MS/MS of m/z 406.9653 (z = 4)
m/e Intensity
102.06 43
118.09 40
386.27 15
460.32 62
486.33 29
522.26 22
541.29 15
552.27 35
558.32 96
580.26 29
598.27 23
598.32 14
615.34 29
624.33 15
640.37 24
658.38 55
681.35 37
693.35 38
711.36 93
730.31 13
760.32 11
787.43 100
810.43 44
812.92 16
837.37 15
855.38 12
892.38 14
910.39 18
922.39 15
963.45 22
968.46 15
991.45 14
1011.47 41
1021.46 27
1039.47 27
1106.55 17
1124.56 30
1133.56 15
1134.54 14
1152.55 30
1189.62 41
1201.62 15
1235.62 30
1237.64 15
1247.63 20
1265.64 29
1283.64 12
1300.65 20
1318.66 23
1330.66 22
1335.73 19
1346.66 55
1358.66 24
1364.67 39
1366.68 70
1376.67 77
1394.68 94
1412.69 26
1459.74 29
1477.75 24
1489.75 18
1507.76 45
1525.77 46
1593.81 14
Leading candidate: [+229.1629]-RGDGAESVIIELV with a calcium ion in place of two protons (+37.947 Da) (unlocalised) (90%)
Protein's organism: Staphylococcus aureus
Peak identities:
118.09	y1
386.27	b1
558.32	b3
615.34	b4
1039.47	b8
1152.55	b9
1265.64	b10
1394.68	b11
1507.76	b12
541.29	b3-NH3
598.32	b4-NH3
922.39	b7-H2O
1021.46	b8-H2O
1134.54	b9-H2O
1247.63	b10-H2O
1376.67	b11-H2O
1489.75	b12-H2O
1011.47	a8
1124.56	a9
1237.64	a10
1366.68	a11
812.92	precursor^2
102.06	imm. E

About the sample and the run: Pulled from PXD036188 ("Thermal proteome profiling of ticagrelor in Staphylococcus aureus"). Species: Staphylococcus aureus. Sample details: tmt mix: ticagrelor doses and temperatures (2D thermal proteome profiling). The proteins were cleaved with trypsin. Acquired on Q Exactive.